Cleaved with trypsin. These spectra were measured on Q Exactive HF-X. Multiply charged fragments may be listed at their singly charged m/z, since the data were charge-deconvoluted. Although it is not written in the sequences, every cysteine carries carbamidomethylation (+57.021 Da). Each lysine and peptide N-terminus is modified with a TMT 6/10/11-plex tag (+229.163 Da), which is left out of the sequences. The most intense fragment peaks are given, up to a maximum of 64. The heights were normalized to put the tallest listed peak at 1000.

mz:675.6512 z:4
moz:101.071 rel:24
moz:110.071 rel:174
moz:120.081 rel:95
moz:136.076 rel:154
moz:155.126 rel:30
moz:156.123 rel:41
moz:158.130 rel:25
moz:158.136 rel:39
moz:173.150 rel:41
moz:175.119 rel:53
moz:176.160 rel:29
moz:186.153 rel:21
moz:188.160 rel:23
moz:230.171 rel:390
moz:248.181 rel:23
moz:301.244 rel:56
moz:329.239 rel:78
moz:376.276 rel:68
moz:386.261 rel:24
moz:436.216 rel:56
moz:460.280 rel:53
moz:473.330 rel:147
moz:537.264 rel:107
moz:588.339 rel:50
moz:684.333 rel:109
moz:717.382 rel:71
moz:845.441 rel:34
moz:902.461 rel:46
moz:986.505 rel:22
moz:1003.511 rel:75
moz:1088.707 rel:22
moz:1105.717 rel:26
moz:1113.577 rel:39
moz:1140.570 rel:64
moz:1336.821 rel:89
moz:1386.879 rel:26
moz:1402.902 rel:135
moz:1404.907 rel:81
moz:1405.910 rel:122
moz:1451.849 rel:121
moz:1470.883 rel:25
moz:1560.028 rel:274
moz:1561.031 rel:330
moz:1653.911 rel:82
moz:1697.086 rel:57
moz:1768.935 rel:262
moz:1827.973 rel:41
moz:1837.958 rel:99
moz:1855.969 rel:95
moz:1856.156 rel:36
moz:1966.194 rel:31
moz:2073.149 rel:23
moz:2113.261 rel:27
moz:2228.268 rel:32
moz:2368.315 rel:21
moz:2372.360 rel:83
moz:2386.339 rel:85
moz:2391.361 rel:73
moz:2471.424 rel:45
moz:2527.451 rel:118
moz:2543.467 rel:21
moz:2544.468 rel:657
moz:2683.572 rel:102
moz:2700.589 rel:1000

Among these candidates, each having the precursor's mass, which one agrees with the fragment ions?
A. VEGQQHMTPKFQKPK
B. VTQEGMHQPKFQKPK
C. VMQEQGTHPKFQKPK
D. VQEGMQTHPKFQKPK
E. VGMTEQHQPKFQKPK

Answer: C, VMQEQGTHPKFQKPK. Matched ions (b and y): 6 for A, 6 for B, 13 for C, 9 for D and 7 for E.

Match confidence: very strong, 99%
Peak identities: 376.276 y1 +K, 473.330 y2 +P, 1105.717 y5 +FQK, 1560.028 y7 +PK, 1697.086 y8 +H, 329.239 b1 +V, 460.280 b2 +M, 588.339 b3 +Q, 717.382 b4 +E, 845.441 b5 +Q, 902.461 b6 +G, 1003.511 b7 +T, 1140.570 b8 +H, 1966.194 y11-NH3, 301.244 a1, 101.071 Q immonium, 110.071 H immonium, 120.081 F immonium, 230.171 intact tag, 1561.031 y7 iso1